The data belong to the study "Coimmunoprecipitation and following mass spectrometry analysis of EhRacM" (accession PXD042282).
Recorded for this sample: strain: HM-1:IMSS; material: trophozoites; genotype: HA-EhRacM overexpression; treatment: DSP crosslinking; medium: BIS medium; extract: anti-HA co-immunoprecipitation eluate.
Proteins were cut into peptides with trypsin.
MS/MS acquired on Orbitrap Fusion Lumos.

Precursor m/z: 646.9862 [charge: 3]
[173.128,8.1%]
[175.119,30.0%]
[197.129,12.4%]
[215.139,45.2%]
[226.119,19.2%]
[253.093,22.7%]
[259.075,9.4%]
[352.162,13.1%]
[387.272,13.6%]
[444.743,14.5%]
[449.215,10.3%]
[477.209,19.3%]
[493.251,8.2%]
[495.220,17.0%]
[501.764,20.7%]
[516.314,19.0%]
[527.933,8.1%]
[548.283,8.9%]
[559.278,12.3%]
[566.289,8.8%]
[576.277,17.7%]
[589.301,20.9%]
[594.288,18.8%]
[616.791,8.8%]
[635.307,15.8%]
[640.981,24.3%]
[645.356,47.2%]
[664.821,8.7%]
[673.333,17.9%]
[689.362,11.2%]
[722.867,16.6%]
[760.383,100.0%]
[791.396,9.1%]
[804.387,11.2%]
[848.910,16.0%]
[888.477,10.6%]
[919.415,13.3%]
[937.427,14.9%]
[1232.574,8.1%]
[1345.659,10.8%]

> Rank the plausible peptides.
EIDHVLDDNKDEELVR (firm, 99%)

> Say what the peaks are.
y6 = 760.383, y5 = 645.356, a2 = 215.139, y1 = 175.119, precursor-H2O 3+ = 640.981, internal-DH = 253.093, y8 2+ = 501.764, b4-H2O = 477.209, y4 = 516.314, b5 = 594.288, y11 2+ = 673.333, b5-H2O = 576.277, b4 = 495.220, y12 2+ = 722.867, y14 2+ = 848.910, b8 = 937.427, y7 2+ = 444.743, y3 = 387.272, b8-H2O = 919.415, internal-DHV = 352.162, y9 2+ = 559.278, b6-H2O = 689.362, b7-H2O = 804.387, y11 = 1345.659, y7 = 888.477, y13 2+ = 791.396, a5 = 566.289, y10 2+ = 616.791, y11-NH3 2+ = 664.821, y8-NH3 2+ = 493.251, y13 3+ = 527.933, y10 = 1232.574